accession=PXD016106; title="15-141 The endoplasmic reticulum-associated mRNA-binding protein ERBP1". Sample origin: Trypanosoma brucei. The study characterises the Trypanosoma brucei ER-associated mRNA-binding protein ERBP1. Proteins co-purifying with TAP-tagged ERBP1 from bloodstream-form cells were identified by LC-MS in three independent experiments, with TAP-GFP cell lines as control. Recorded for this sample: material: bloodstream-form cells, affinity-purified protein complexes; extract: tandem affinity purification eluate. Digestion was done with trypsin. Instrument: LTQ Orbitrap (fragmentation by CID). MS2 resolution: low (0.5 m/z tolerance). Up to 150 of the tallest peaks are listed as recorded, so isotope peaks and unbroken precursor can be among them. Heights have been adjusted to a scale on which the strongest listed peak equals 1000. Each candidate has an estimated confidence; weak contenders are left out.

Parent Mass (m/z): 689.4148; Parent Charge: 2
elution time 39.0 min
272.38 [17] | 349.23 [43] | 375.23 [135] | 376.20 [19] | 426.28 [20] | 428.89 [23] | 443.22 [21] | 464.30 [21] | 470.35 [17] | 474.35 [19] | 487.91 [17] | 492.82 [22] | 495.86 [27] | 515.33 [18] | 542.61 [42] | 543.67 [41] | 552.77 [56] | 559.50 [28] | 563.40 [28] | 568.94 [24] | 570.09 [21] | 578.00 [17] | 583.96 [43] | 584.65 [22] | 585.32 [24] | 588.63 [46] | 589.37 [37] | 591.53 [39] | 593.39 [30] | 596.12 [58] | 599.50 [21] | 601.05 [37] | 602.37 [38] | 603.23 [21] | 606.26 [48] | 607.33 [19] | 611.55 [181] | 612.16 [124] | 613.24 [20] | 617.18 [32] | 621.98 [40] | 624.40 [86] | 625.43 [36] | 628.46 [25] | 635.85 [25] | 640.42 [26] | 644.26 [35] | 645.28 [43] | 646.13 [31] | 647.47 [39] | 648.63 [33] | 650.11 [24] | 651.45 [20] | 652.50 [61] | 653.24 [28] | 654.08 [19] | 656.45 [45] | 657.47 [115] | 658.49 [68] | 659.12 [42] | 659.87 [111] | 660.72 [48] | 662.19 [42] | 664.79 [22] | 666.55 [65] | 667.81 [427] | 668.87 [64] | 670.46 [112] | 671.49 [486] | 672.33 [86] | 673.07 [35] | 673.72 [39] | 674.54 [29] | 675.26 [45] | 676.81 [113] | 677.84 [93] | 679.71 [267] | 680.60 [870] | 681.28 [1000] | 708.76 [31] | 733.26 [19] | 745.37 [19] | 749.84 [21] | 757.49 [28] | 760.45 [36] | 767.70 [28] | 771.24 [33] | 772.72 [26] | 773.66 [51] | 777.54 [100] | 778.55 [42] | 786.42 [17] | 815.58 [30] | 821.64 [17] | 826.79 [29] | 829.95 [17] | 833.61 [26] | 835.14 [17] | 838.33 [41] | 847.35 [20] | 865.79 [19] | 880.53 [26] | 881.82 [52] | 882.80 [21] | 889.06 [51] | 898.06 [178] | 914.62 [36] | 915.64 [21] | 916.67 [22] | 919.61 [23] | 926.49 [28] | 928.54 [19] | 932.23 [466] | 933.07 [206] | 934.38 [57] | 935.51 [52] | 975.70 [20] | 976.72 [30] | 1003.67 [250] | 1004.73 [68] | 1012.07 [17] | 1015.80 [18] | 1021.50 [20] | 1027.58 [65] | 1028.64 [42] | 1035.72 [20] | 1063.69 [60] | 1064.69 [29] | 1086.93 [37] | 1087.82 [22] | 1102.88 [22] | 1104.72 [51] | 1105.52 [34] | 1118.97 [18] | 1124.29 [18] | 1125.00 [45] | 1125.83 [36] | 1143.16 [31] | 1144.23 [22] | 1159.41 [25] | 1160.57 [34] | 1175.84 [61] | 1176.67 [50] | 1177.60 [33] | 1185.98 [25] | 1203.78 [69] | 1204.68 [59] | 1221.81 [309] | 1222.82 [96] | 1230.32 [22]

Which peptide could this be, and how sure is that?
RPPIVITPETVR, probability 99%

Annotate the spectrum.
m/z 375.23: y3
m/z 376.20: y3 13C
m/z 464.30: b4
m/z 563.40: b5
m/z 611.55: y11++
m/z 680.60: precursor-H2O++
m/z 681.28: precursor-NH3++
m/z 777.54: b7
m/z 778.55: b7 13C
m/z 815.58: y7
m/z 914.62: y8
m/z 915.64: y8 13C
m/z 1003.67: b9
m/z 1004.73: b9 13C
m/z 1104.72: b10
m/z 1105.52: b10 13C
m/z 1221.81: y11
m/z 1222.82: y11 13C

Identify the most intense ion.
Ion: precursor-NH3++. m/z: 681.28. Corresponds to the whole peptide after loss of ammonia.

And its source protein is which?
NOT1 (Tb10.70.6450, Q38C90), residues 1190 to 1201.

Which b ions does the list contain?
b4, b5, b7, b9 and b10.